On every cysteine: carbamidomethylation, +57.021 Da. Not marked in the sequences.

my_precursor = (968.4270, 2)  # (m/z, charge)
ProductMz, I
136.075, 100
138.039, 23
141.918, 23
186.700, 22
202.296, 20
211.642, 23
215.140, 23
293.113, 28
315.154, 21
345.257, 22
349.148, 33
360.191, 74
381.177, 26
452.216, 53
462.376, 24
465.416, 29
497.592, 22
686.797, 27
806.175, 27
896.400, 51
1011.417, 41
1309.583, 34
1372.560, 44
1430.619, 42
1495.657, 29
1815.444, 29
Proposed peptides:
1. ITYEGPTYDCNGIASM[+15.9949]K, probability 90%
Modified residues: oxidation on M16
Error: +0.2 ppm
Matched intensity: 53%
From protein: SprB (sprB, A1E5U5)
Location: 616-632
Order not shown by the fragments: I1-T2, Y3-G5, P6-Y8, C10-I13, S15-K17
Annotated peaks:
136.075,imm. Y
215.140,b2
293.113,internal-YE
360.191,b3-H2O
381.177,y3
452.216,y4
686.797,y12++
896.400,y8
1011.417,y9
1372.560,y12

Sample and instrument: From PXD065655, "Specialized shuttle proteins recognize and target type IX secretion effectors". Source species: Flavobacterium johnsoniae. Recorded for this sample: strain: CJ1827 (streptomycin-resistant derivative of ATCC 17061); material: cell lysate; medium: Casitone Yeast Extract (CYE); extract: anti-GFP co-immunoprecipitation after DSSO cross-linking. Proteolysis: trypsin. Mass spectrometer used: Q Exactive Plus. Fragment peaks have been charge-reduced to 1+ wherever their charge could be determined.